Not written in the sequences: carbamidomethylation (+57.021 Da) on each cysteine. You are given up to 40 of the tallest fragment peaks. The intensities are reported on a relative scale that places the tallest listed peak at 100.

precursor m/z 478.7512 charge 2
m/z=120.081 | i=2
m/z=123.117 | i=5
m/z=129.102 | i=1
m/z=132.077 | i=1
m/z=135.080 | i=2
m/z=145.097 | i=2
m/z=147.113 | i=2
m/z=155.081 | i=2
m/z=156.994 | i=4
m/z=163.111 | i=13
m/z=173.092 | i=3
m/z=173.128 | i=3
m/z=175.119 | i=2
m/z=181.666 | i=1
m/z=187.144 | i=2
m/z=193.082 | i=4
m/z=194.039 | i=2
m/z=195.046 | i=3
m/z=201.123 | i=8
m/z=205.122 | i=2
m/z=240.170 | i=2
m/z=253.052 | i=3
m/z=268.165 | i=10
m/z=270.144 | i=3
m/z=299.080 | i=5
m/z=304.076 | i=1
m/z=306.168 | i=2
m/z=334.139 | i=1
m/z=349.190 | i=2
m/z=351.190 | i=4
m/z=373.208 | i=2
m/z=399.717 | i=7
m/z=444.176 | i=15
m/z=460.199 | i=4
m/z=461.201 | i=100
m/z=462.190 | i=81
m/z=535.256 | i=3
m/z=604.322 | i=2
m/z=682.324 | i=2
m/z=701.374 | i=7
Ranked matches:
1) SAPPGPFQR: 90%
PTMs: none | Chemical formula: C43H65N13O12 | Theoretical neutral mass: 955.4876 Da | Precursor mass error: +0.3 ppm | Share of listed intensity explained: 8% | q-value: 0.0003
Annotation: 175.119 -> y1 | 604.322 -> y5 | 701.374 -> y6 | 351.190 -> y6(2+) | 399.717 -> y7(2+) | 120.081 -> F immonium

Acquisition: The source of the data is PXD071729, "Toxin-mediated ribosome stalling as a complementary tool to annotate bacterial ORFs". The sample material stems from Mycobacterium tuberculosis H37Rv. Peptides were generated by digestion with trypsin. Data acquired on Orbitrap Eclipse.